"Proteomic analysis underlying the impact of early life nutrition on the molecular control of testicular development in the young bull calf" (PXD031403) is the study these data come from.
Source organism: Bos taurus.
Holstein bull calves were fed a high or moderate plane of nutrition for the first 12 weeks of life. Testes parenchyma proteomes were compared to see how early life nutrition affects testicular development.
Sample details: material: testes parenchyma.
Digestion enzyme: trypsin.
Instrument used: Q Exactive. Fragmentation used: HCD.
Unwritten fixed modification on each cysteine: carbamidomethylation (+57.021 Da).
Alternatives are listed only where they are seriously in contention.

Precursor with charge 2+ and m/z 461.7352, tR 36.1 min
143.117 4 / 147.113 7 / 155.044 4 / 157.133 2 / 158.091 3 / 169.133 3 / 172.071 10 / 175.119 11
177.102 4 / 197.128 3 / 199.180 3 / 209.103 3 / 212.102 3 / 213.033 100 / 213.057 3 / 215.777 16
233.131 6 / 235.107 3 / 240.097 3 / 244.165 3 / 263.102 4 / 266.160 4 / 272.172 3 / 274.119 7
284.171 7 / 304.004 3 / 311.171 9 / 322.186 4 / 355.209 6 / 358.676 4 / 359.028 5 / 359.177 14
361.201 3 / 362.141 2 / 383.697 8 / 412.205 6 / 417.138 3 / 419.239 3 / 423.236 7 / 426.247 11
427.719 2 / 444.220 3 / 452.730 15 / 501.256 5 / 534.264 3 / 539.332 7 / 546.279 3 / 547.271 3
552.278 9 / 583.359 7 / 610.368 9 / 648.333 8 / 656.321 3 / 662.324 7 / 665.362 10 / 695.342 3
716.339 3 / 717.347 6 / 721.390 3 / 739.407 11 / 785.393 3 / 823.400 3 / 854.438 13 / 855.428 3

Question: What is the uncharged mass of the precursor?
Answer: Mass (neutral) 921.456 Da, computed as (m/z − 1.00728) × 2.

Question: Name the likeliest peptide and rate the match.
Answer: QELETFR (very high, 99%)

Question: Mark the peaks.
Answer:
- 158.091: y1-NH3
- 175.119: y1
- 240.097: b2-H2O
- 322.186: y2
- 423.236: y3
- 452.730: precursor-H2O 2+
- 534.264: y4-H2O
- 552.278: y4
- 648.333: y5-NH3
- 665.362: y5

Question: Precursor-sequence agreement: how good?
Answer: With a calculated m/z of 461.7351, the error comes to +0.3 ppm.

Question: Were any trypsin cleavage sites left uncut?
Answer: No, none.

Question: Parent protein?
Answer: Tyrosine-protein phosphatase non-receptor type 23 (PTPN23, E1BIU7), residues 1157 to 1163; number of other genes with the same peptide: 1.